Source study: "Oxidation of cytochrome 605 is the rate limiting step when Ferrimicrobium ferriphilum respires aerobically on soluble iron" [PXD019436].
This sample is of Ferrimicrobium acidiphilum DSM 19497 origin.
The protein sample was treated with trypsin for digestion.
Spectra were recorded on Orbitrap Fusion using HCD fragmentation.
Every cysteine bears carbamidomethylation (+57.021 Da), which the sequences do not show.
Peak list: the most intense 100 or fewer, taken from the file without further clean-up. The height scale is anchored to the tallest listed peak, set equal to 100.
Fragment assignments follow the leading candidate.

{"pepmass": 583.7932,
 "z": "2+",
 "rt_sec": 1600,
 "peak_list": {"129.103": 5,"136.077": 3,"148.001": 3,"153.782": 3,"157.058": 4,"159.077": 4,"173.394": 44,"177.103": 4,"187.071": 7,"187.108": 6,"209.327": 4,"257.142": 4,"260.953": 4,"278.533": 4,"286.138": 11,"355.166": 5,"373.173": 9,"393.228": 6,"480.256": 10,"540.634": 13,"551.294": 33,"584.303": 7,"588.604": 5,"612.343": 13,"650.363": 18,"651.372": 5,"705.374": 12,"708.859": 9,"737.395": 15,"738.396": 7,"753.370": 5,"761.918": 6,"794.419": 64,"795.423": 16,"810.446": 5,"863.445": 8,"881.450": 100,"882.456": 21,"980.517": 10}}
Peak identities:
  393.23 y3 +FAR
  480.26 y4 +S
  551.29 y5 +A
  650.36 y6 +V
  737.40 y7 +S
  794.42 y8 +G
  881.45 y9 +S
  980.52 y10 +V
  187.07 b2 +AD
  286.14 b3 +V
  373.17 b4 +S
  863.45 y9-H2O
  355.17 b4-H2O
  159.08 a2
  187.11 internal VS
  738.40 y7 M+1
  795.42 y8 M+1
  882.46 y9 M+1
Ranking:
1. ADVSGSVASFAR | secure
Modified residues: none
Error: -0.8 ppm
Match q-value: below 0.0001
From protein: VWA domain containing CoxE-like protein (FEAC_00490, A0A0D8FYG1)
Species: Ferrimicrobium acidiphilum
Cleavage: one end was not made by the enzyme
Stretches of unproven order: A1-D2, F10-R12